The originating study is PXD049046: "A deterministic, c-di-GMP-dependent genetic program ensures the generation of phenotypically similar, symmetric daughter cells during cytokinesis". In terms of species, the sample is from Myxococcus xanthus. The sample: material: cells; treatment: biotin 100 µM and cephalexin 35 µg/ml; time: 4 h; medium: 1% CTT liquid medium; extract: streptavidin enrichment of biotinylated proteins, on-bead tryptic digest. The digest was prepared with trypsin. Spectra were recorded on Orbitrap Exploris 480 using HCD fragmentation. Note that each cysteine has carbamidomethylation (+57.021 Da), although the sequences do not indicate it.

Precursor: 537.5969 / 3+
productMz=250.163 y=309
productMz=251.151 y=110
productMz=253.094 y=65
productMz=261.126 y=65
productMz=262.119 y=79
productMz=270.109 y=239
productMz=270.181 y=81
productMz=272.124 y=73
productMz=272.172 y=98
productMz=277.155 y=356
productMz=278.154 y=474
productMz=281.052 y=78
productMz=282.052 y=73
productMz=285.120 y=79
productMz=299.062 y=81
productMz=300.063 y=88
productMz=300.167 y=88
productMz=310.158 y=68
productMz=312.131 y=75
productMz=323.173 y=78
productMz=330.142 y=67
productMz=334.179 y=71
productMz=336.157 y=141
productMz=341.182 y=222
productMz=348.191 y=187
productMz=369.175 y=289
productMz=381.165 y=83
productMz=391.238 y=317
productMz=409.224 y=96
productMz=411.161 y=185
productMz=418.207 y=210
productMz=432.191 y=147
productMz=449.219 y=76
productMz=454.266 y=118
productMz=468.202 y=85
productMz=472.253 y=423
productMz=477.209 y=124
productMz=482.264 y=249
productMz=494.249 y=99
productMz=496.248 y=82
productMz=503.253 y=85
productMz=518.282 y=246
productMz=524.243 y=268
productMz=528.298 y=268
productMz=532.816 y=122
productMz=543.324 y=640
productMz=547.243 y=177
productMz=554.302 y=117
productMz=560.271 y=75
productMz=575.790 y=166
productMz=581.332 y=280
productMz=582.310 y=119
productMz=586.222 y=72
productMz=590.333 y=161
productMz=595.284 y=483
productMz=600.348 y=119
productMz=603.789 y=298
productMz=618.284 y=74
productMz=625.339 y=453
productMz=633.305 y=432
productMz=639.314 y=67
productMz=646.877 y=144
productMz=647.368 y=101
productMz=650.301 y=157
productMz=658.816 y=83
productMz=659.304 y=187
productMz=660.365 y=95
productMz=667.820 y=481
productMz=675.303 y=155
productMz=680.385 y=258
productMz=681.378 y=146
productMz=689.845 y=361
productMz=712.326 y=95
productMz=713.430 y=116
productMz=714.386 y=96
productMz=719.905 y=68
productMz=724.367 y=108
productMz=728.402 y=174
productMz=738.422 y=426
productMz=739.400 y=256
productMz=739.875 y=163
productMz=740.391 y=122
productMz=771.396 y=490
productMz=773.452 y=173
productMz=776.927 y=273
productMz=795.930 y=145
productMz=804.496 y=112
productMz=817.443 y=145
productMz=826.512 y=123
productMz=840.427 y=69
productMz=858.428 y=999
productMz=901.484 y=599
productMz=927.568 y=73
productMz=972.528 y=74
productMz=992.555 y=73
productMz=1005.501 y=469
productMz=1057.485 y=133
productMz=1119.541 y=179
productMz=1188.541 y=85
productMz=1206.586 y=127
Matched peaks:
m/z 261.126: y(2)-NH3
m/z 277.155: b(2)
m/z 278.154: y(2)
m/z 330.142: int(GASN)
m/z 334.179: b(3)
m/z 381.165: int(GWH)
m/z 391.238: y(3)
m/z 468.202: int(SGWH)
m/z 494.249: y(8)-H2O++
m/z 503.253: y(8)++
m/z 528.298: y(4)
m/z 560.271: y(9)++
m/z 595.284: y(10)-NH3++
m/z 603.789: y(10)++
m/z 639.314: y(11)++
m/z 658.816: b(12)-NH3++
m/z 659.304: y(12)-NH3++
m/z 667.820: y(12)++
m/z 714.386: y(5)
m/z 724.367: y(13)++
m/z 771.396: y(6)
m/z 840.427: y(7)-H2O
m/z 858.428: y(7)
m/z 1005.501: y(8)
m/z 1119.541: y(9)
m/z 1188.541: y(10)-H2O
m/z 1206.586: y(10)
Leading candidate: YIGASNFSGWHLMK
Assignment confidence: 0.99
Not ruled out: nothing close
Modified residues: none
Monoisotopic mass: 1609.7711 Da
Precursor error: -1.4 ppm
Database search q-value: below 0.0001
Measured neutral mass: 1609.769 Da
Stretches of unproven order: M13-K14
Looks chimeric with: SHADLAPYIDHTLLKPEAR, charge 4, m/z 537.54; its peaks: b(4) 411.161, y(4) 472.253, b(5) 524.243, y(5) 600.348, y(6) 713.430, y(7) 826.512, y(8) 927.568